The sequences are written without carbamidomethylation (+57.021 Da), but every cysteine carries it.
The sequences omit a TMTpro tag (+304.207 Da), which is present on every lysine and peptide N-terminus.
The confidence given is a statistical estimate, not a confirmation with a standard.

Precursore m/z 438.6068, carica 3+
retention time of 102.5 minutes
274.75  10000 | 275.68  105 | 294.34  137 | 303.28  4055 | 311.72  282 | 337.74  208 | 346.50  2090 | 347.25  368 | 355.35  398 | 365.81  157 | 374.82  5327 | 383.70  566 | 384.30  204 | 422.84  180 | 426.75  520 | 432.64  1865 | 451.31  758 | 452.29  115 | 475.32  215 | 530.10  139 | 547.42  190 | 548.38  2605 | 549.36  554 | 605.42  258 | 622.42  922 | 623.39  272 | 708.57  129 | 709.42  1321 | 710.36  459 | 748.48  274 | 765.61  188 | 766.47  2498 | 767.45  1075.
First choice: IGFSGPK
Match confidence: 98%
Modifications: only the fixed ones
Elemental formula: C49[13C]14H102N10[15N]4O15
Calculated mass: 1312.8000 Da
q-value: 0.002
Protein match: Neuroblast differentiation-associated protein AHNAK (AHNAK, Q09666)
Precursor neutral mass: 1312.799 Da
Order not shown by the fragments: I1-G2
Fragment assignments: 274.75 [y2^2+], 374.82 [b5-18^2+], 303.28 [y3^2+], 548.38 [y2], 766.47 [b5], 346.50 [b4-18^2+ or y4^2+], 709.42 [b4], 767.45 [b5 M+1], 622.42 [b3], 451.31 [y1], 383.70 [b5^2+], 549.36 [y2 M+1], 710.36 [b4 M+1], 355.35 [b4^2+], 748.48 [b5-18], 623.39 [b3 M+1], 605.42 [y3], 475.32 [b2], 337.74 [y4-18^2+], 452.29 [y1 M+1]

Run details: The biological material was derived from Homo sapiens. Recorded for this sample: strain: HEK293A; material: cells; extract: streptavidin pulldown of biotinylated proteins; multiplexed conditions: Galphaq(Q209L)-TurboID, Galphaq(wild type)-TurboID, TurboID-CaaX control. The proteins were cleaved with trypsin. Measured on Orbitrap Fusion (CID). Fragment masses are of low resolution, good to about 0.5 m/z.